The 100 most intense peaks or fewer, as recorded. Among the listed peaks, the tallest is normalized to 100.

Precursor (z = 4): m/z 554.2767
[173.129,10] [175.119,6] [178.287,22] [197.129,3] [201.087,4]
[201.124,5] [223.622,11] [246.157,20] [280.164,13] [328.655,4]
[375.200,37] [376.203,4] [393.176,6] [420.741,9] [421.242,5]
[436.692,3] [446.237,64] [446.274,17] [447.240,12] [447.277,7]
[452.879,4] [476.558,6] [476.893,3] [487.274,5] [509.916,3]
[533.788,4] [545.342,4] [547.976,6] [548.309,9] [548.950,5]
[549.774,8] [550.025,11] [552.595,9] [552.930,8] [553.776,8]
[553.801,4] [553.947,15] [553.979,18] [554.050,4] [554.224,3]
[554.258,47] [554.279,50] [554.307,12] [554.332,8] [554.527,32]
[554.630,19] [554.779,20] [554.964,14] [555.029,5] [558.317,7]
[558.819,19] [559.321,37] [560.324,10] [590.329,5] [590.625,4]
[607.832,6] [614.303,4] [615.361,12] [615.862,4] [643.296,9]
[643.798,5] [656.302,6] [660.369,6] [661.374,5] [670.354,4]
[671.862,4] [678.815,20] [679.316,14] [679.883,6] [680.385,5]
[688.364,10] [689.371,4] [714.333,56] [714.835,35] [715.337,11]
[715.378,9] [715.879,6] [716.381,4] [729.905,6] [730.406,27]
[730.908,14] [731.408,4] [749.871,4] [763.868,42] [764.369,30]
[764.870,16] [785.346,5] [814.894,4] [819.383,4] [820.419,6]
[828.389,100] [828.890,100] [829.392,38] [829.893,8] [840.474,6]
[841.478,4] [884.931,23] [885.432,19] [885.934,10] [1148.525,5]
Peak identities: [(175.119, "y1"), (246.157, "y2"), (375.200, "y3"), (446.237, "y4"), (223.622, "y4(2+)"), (559.321, "y5"), (280.164, "y5(2+)"), (688.364, "y6"), (533.788, "y10(2+)"), (590.329, "y11(2+)"), (671.862, "y12(2+)"), (715.378, "y13(2+)"), (656.302, "b6"), (328.655, "b6(2+)"), (785.346, "b7"), (393.176, "b7(2+)"), (436.692, "b8(2+)"), (1148.525, "b10"), (643.296, "b11(2+)"), (678.815, "b12(2+)"), (452.879, "b12(3+)"), (714.333, "b13(2+)"), (476.558, "b13(3+)"), (763.868, "b14(2+)"), (828.389, "b15(2+)"), (552.595, "b15(3+)"), (884.931, "b16(2+)"), (670.354, "y6-H2O"), (819.383, "b15-H2O(2+)"), (549.774, "p-H2O(4+)"), (550.025, "p-NH3(4+)"), (554.279, "p(4+)"), (201.087, "int. AE"), (376.203, "y3 13C"), (447.240, "y4 13C"), (476.893, "b13(3+) 13C"), (552.930, "b15(3+) 13C"), (554.527, "p(4+) 13C"), (554.779, "p(4+) 13C2"), (555.029, "p(4+) 13C3"), (560.324, "y5 13C"), (643.798, "b11(2+) 13C"), (679.316, "b12(2+) 13C"), (689.371, "y6 13C"), (714.835, "b13(2+) 13C"), (715.337, "b13(2+) 13C2"), (715.879, "y13(2+) 13C"), (716.381, "y13(2+) 13C2"), (764.369, "b14(2+) 13C"), (764.870, "b14(2+) 13C2"), (828.890, "b15(2+) 13C"), (829.392, "b15(2+) 13C2"), (829.893, "b15(2+) 13C3"), (885.432, "b16(2+) 13C"), (885.934, "b16(2+) 13C2")]
First choice: TGRPDEESYLHAAVELAEAR (high)
Elemental formula: C94H148N28O34 | Calculated monoisotopic mass: 2213.0713 Da | Error: +2.9 ppm | Matched intensity: 70% | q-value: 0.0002 | Protein match: DNA polymerase III subunit alpha (dnaE, Q8X8X5) | Precursor neutral mass: 2213.078 Da | Residues the ladder does not order: T1-E6

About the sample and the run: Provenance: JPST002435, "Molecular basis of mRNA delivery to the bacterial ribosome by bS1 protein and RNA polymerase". Biological source: Escherichia coli. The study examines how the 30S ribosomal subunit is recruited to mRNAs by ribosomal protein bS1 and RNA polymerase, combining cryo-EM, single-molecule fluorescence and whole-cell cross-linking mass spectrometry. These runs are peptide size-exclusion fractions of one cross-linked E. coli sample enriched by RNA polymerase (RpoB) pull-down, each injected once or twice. Enzyme used for proteolysis: trypsin. Spectra from Orbitrap Fusion Lumos, fragmentation method HCD.